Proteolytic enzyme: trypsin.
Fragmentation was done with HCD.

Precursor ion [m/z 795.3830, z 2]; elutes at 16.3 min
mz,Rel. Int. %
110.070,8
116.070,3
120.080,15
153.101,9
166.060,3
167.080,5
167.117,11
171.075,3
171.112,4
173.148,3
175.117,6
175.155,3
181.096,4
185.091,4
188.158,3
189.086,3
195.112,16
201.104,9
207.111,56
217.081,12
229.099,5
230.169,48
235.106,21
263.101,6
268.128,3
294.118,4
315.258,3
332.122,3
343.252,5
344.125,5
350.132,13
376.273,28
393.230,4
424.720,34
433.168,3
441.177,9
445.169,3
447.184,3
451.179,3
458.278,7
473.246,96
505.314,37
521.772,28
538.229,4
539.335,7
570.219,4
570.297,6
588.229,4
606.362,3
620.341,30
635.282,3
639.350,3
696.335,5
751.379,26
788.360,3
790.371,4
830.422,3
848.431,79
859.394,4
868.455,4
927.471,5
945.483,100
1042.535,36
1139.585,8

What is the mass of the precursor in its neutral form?
1588.751 Da, the result of (m/z minus 1.00728) times 2.

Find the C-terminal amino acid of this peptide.
Lysine, i.e. K.

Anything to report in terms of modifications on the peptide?
Yes. Present: a TMT 6/10/11-plex tag on K12.

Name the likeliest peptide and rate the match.
SFDTPPPPMDEK[TMT6plex]
How sure: near certain

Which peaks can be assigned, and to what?
945.48 (y6); 473.25 (y6²⁺); 848.43 (y5); 207.11 (a2); 230.17 (intact tag); 505.31 (y2); 1042.54 (y7); 620.34 (y3); 376.27 (y1); 521.77 (y7²⁺); 751.38 (y4); 235.11 (b2); 195.11 (int(PP)); 120.08 (immonium F); 350.13 (b3); 217.08 (int(DT)); 167.12 (int(PP-CO)); 201.10 (int(PM-CO)); 441.18 (int(PPMD)); 1139.59 (y8); 570.30 (y8²⁺); 263.10 (int(FD)); 229.10 (int(PM)); 344.13 (int(PMD)); 927.47 (y6-H2O); 538.23 (int(PPPMD)); 570.22 (int(PPMDE)); 332.12 (b3-H2O); 451.18 (b4); 635.28 (int(PPPPMD)); 189.09 (int(DT-CO)); 830.42 (y5-H2O); 433.17 (b4-H2O)

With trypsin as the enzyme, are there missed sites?
No site was missed.

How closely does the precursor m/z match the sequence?
m/z calculated: 795.3896. Resulting error: -8.3 ppm.

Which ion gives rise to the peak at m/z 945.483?
The ion at m/z 945.483 is y6, corresponding to the last 6 residues (PPMDEK), charge 1+.

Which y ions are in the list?
y1, y2, y3, y4, y5, y6, y7 and y8.